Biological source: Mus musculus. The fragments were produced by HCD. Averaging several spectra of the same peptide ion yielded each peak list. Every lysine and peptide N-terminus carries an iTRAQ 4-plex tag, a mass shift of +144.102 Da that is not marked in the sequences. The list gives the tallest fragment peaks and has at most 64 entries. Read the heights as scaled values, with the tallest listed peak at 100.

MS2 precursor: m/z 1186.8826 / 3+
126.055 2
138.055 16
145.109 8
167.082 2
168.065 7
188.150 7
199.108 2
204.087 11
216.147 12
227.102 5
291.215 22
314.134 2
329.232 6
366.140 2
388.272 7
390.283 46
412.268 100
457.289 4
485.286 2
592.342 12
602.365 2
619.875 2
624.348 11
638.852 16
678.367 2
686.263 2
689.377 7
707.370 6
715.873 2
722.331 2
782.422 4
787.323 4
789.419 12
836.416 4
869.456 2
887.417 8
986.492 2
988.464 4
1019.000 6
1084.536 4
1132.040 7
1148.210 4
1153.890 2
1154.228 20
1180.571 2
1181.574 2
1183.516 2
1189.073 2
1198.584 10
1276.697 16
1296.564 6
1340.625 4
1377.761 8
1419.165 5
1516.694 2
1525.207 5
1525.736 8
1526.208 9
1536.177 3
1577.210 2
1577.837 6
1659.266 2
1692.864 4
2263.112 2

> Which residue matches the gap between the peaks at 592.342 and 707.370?
The observed gap, 115.028, agrees with the residue mass of aspartate (D), 115.027.

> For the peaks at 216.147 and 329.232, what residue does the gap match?
The interval measures 113.085 and matches leucine or isoleucine (L/I), residue mass 113.084.

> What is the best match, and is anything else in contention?
#1 ALT[+79.9663]PDSASSGANPESQEDAETPAKEDSDVK	99%

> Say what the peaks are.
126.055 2 unknown
138.055 16 unknown
145.109 8 whole tag
167.082 2 unknown
168.065 7 unknown
188.150 7 a1
199.108 2 internal TP
204.087 11 unknown
216.147 12 b1
227.102 5 internal PE
291.215 22 y1
314.134 2 internal PES
329.232 6 b2
366.140 2 unknown
388.272 7 unknown
390.283 46 y2
412.268 100 b3-H3PO4
457.289 4 unknown
485.286 2 unknown
592.342 12 y4
602.365 2 unknown
619.875 2 unknown
624.348 11 b5-H3PO4
638.852 16 y9²⁺
678.367 2 unknown
686.263 2 internal PESQED
689.377 7 y10²⁺
707.370 6 y5
715.873 2 unknown
722.331 2 b5
782.422 4 b7-H3PO4
787.323 4 unknown
789.419 12 y12²⁺
836.416 4 y6
869.456 2 b8-H3PO4
887.417 8 unknown
986.492 2 unknown
988.464 4 unknown
1019.000 6 y16²⁺
1084.536 4 b11-H3PO4
1132.040 7 y18²⁺
1148.210 4 unknown
1153.890 2 unknown
1154.228 20 precursor-H3PO4³⁺
1180.571 2 y19-NH3²⁺
1181.574 2 unknown
1183.516 2 unknown
1189.073 2 y19²⁺
1198.584 10 b12-H3PO4
1276.697 16 y9
1296.564 6 b12
1340.625 4 unknown
1377.761 8 y10
1419.165 5 y25²⁺
1516.694 2 y27-NH3²⁺
1525.207 5 y27²⁺
1525.736 8 unknown
1526.208 9 unknown
1536.177 3 b28-H3PO4²⁺
1577.210 2 unknown
1577.837 6 y12
1659.266 2 unknown
1692.864 4 y13
2263.112 2 y18

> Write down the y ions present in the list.
y1, y2, y4, y5, y6, y9, y10, y12, y13, y16, y18, y19, y25 and y27.

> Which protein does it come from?
Pleckstrin homology domain-containing family O member 2 (Plekho2, Q8K124), residues 231 to 260.

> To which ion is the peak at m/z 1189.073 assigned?
m/z 1189.073 is assigned as y19²⁺, that is, the last 19 residues (NPESQEDAETPAKEDSDVK), charge 2+.